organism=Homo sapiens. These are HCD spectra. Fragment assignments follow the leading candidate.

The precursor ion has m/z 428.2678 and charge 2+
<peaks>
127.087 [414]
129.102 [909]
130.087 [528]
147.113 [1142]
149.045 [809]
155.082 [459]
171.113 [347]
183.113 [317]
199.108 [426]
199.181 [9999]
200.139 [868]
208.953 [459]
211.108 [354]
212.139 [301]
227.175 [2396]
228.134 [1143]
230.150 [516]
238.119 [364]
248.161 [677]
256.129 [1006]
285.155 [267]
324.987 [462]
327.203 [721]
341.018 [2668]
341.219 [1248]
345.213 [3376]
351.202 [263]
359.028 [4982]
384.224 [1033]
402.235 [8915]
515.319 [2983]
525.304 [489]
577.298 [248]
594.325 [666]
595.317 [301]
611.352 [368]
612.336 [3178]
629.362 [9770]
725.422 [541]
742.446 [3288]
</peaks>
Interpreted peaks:
mz,ion
147.113,y1
248.161,y2
345.213,y3
402.235,y4
515.319,y5
629.362,y6
742.446,y7
227.175,b2
341.219,b3
129.102,y1-H2O
130.087,y1-NH3
230.150,y2-H2O
327.203,y3-H2O
384.224,y4-H2O
611.352,y6-H2O
612.336,y6-NH3
725.422,y7-NH3
199.181,a2
127.087,int(GP-CO)
155.082,int(GP)
171.113,int(IG)
199.108,int(PT)
200.139,int(LN-CO)
228.134,int(LN)
238.119,int(GPT-H2O)
256.129,int(GPT)
285.155,int(NIG)
Peptide matches:
1. LLNIGPTK 0.99
Formula: C39H70N10O11
Calculated mass: 854.5226 Da
Precursor mass error: -1.8 ppm
Intensity explained: 82%
Cleavages seen: 7 of 7
Source protein: Tissue alpha-L-fucosidase (FUCA1, P04066)
Location: 336-343
Species: Homo sapiens
Observed mass: 854.521 Da
Order not fixed by the main ion series: none